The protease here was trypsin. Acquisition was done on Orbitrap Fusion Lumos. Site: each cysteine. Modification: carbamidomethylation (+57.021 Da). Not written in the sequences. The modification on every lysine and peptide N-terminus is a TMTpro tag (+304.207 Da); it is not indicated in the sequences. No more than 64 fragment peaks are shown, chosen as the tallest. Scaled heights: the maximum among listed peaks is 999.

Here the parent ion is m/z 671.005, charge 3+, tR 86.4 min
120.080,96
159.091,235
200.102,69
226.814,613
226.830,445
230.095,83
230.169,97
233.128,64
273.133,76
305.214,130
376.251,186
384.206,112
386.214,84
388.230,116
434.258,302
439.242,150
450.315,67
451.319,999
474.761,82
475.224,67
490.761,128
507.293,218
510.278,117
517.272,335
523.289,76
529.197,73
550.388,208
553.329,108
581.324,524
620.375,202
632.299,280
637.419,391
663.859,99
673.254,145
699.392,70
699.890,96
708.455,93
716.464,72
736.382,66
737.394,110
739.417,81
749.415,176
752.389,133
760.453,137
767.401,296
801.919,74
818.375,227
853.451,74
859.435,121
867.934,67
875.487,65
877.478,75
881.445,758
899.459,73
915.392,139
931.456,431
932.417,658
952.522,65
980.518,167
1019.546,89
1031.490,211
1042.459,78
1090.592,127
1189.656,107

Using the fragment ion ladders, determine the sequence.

The precursor is at m/z 671.005, its charge is 3+, and its neutral mass is 2009.993 Da.

y series, C-terminal residue first, counted from water plus a proton (19.018):
y? 388.230: +369.212 = a gap, left open
y? 517.272: +129.042 = E
y? 632.299: +115.027 = D
y? 818.375: +186.076 = W
y? 932.417: +114.042 = N
y? 1031.490: +99.073 = V
What is left from the last y ion to MH+: 979.51 = a gap, left open

We read the b series from the N-terminus, starting from a proton (1.007):
b1 434.258: +433.251 = E with the terminal +304.21
b2 581.324: +147.066 = F
b3 767.401: +186.077 = W
b4 881.445: +114.044 = N
b5 980.518: +99.073 = V

Reading, N- to C-terminus: EFWNVVNWDE<369.212> (unresolved stretches are given as masses).

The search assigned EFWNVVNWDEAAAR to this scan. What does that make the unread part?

369.212 = AAAR (calculated 369.212)
The whole peptide comes to 2009.992 Da, against 2009.993 measured.

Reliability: 99%
Annotated peaks: 120.080 is imm F | 159.091 is imm W | 305.214 is intact tag | 388.230 is y4 | 434.258 is b1 | 517.272 is y5 | 553.329 is a2 | 581.324 is b2 | 632.299 is y6 | 767.401 is b3 | 818.375 is y7 | 853.451 is a4 | 881.445 is b4 | 915.392 is y8-NH3 | 932.417 is y8 | 952.522 is a5 | 980.518 is b5 | 1031.490 is y9